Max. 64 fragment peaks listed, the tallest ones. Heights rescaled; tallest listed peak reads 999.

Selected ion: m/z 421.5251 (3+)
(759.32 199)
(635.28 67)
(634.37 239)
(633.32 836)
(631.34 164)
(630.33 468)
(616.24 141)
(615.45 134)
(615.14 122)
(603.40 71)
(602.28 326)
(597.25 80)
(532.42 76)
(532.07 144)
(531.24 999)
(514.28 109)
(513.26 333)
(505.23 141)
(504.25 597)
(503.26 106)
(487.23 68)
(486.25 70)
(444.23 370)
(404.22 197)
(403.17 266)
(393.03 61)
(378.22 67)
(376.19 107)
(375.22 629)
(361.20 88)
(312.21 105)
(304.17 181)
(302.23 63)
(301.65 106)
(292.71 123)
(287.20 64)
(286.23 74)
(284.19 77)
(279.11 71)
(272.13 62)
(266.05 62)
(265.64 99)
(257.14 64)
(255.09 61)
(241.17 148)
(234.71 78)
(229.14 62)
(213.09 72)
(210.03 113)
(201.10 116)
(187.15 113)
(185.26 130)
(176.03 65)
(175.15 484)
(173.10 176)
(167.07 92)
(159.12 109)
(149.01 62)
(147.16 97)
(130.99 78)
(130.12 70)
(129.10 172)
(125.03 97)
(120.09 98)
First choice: DRGDSVEEAER (prob. 99%)
Modified residues: none; Molecular formula: C48H79N17O23; Calculated monoisotopic mass: 1261.5535 Da; Precursor mass error: -0.0 ppm; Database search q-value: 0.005; Taxon: Mus musculus; Precursor neutral mass: 1261.553 Da; Order not fixed by the main ion series: D1-R2, G3-D4
Peak assignments: y1 175.15 | b2-NH3 255.09 | b5-H2O++ 257.14 | b5++ 266.05 | b2 272.13 | y2-H2O 286.23 | y2 304.17 | y3 375.22 | y3 iso1 376.19 | b4 444.23 | y4-H2O 486.25 | y4 504.25 | y4 iso1 505.23 | b5-H2O 513.26 | b5-H2O iso1 514.28 | b5 531.24 | b5 iso1 532.07 | y5-NH3 616.24 | b6 630.33 | b6 iso1 631.34 | y5 633.32 | y5 iso1 634.37 | b7 759.32

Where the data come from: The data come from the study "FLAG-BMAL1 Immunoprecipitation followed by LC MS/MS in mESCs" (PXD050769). The sample material stems from Mus musculus. Nuclear extracts; anti-FLAG IP on Protein G magnetic beads; on-bead reduction, alkylation, trypsin digestion; C18 desalting. nanoLC (50 cm C18, 60 min gradient) on Orbitrap Fusion Lumos, positive DDA, HCD with ion-trap MS2. The sample: strain: JM8 embryonic stem cells; material: nuclear extract; treatment: anti-FLAG immunoprecipitation; extract: anti-FLAG pull-down, on-bead tryptic digest. Enzymatic digestion was performed using trypsin. Fragmentation | HCD. MS2 resolution: low (0.5 m/z tolerance).